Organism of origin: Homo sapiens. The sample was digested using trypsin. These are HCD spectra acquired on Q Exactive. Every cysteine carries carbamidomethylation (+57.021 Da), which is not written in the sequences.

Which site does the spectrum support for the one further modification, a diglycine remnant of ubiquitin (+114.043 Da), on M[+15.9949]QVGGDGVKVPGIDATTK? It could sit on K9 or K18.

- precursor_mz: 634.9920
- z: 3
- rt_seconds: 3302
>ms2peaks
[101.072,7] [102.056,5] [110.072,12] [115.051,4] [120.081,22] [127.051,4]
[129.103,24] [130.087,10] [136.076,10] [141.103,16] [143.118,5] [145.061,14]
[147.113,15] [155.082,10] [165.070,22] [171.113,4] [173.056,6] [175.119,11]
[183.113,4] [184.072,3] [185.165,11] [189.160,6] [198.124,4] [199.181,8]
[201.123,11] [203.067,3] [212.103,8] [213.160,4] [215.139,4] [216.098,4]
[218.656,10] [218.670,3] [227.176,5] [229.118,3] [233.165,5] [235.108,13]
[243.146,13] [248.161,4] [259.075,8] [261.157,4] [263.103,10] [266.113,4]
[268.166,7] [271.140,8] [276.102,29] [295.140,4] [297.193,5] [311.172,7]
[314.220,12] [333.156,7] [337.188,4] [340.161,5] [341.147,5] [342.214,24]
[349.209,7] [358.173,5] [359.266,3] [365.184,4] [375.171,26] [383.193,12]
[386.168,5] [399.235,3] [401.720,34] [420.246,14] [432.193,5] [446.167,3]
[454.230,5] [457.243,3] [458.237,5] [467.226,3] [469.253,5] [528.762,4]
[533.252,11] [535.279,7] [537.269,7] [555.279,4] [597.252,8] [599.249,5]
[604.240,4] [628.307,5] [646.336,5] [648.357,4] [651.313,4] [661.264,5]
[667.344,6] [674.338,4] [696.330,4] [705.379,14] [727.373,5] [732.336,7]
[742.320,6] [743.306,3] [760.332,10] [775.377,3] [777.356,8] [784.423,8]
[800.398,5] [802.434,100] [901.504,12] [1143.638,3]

On the basis of y1 at 147.113, y8^2+ at 401.720 and y8 at 802.434, the site that fits is K9, not K18. The modification resides on K9; written in full, M[+15.9949]QVGGDGVK[+114.0429]VPGIDATTK.

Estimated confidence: 99%
Fragment assignments: [(101.072, "imm Q"), (129.103, "y1-H2O"), (130.087, "y1-NH3"), (147.113, "y1"), (212.103, "b2-CH4SO"), (248.161, "y2"), (259.075, "b2-NH3"), (268.166, "internal-PGI"), (276.102, "b2"), (311.172, "b3-CH4SO"), (349.209, "y3"), (375.171, "b3"), (383.193, "internal-PGID"), (399.235, "internal-GVK[+114.0429]"), (401.720, "y8^2+"), (420.246, "y4"), (432.193, "b4"), (454.230, "internal-PGIDA"), (535.279, "y5"), (555.279, "internal-PGIDAT"), (604.240, "b6"), (628.307, "b12^2+"), (648.357, "y6"), (661.264, "b7"), (696.330, "b8-CH4SO"), (705.379, "y7"), (732.336, "a8"), (742.320, "b8-H2O"), (743.306, "b8-NH3"), (760.332, "b8"), (784.423, "y8-H2O"), (802.434, "y8"), (901.504, "y9"), (1143.638, "y10")]